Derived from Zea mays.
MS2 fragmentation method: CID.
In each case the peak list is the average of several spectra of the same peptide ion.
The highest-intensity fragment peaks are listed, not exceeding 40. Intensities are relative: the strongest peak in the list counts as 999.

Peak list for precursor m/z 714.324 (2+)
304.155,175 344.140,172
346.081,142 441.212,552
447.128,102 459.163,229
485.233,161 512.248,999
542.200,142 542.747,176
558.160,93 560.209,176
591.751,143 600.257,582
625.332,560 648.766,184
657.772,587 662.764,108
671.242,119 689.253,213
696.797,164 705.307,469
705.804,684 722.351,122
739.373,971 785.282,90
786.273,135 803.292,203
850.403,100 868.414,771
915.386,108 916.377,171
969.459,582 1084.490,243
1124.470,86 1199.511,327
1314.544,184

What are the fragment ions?
304.155,y2
441.212,y3
512.248,y4
625.332,y5
739.373,y6
868.414,y7
969.459,y8
485.233,y8²⁺
1084.490,y9
542.747,y9²⁺
1199.511,y10
600.257,y10²⁺
1314.544,y11
657.772,y11²⁺
344.140,b3
459.163,b4
560.209,b5
689.253,b6
803.292,b7
916.377,b8
1124.470,b10
722.351,y6-NH3
850.403,y7-H2O
591.751,y10-NH3²⁺
648.766,y11-H2O²⁺
542.200,b5-H2O
671.242,b6-H2O
785.282,b7-H2O
786.273,b7-NH3
705.307,prec-H2O²⁺
705.804,prec-NH3²⁺
346.081,internal DDD
447.128,internal DDDT

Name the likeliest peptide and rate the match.
LDDDTENLAHER
Chance of being right: 99%

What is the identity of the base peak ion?
The peak at m/z 512.248 belongs to y4, i.e. the last 4 residues (AHER), charge 1+.

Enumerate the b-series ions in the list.
b3, b4, b5, b6, b7, b8 and b10.